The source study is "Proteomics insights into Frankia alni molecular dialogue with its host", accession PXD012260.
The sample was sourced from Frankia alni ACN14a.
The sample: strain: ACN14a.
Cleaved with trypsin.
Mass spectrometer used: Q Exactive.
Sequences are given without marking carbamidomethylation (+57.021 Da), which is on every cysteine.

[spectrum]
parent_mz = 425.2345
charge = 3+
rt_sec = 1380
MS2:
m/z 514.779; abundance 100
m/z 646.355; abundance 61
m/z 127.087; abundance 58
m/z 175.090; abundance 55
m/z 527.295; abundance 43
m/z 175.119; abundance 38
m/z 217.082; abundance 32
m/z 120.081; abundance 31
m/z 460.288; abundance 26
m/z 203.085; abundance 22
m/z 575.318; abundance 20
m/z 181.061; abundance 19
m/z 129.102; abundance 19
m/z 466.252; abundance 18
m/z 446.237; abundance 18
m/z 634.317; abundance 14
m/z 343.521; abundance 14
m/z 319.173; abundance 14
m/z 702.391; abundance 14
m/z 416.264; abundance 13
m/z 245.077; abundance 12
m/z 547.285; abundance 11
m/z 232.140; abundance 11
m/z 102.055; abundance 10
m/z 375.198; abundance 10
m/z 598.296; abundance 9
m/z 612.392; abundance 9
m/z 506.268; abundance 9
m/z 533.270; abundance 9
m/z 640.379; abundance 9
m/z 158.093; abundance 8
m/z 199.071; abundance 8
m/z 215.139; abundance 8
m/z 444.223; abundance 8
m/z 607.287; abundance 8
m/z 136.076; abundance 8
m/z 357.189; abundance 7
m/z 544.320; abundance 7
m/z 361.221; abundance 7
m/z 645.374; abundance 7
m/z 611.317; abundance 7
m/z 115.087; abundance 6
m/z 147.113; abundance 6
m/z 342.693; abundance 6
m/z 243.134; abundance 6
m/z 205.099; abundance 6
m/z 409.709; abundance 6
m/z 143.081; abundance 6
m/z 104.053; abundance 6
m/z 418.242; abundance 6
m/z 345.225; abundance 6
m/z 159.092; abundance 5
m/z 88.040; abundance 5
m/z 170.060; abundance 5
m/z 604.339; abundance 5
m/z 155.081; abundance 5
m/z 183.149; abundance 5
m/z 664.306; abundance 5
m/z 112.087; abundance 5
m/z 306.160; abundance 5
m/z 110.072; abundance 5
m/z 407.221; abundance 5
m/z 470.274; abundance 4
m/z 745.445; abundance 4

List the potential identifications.
RAELGISTAAER
Match confidence: 99%

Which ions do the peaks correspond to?
y1 = 175.119, y3 = 375.198, y4 = 446.237, y5 = 547.285, y6 = 634.317, b3 = 357.189, b4 = 470.274, b5 = 527.295, b6 = 640.379, y1-NH3 = 158.093, y10-H2O 2+ = 514.779, Imm-E = 102.055, Imm-R-NH3 = 112.087
Another precursor seems to contribute: FGTQAGLR [z=2] - b2 = 205.099, y3 = 345.225, y4 = 416.264, y5 = 544.320, y7 = 702.391